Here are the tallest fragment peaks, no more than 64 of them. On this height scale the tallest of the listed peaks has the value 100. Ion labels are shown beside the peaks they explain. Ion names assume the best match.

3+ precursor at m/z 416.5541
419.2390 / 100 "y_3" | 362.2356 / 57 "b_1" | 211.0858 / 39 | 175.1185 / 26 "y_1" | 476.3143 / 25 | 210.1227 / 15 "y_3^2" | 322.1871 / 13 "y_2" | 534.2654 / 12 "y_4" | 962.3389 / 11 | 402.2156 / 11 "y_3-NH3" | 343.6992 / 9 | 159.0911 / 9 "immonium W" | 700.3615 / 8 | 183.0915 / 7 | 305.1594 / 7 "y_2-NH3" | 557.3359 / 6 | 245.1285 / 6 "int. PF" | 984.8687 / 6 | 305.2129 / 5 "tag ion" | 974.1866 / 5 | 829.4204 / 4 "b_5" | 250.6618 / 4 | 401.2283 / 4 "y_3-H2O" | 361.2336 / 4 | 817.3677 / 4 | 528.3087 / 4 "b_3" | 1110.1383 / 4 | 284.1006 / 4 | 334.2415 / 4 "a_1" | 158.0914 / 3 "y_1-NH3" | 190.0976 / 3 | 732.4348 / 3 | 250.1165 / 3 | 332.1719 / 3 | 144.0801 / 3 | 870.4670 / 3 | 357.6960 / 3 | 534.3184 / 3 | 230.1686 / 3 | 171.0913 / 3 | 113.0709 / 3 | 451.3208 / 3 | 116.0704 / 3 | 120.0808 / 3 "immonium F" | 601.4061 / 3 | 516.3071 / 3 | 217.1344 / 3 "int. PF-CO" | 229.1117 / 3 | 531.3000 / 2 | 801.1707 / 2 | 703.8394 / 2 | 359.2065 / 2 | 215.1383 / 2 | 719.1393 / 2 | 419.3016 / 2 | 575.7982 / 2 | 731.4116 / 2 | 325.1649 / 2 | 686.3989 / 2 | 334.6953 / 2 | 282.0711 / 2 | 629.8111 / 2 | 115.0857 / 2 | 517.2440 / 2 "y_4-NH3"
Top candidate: (tmtpro)-GPS(-h2o)WDPFR - 85%
PTMs: a TMTpro tag on the N-terminus and dehydration on S3 | Precursor error: -1.2 ppm | Cleavages seen: 6 of 7 | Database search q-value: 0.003 | Precursor neutral mass: 1246.640 Da

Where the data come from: The biological source of the sample is Homo sapiens. Experimental condition: run type: fraction series; material: spinal cord tissue; extract: high-pH reversed-phase peptide fraction; fraction: 87. Protease used: trypsin. Acquired on Orbitrap Astral with HCD.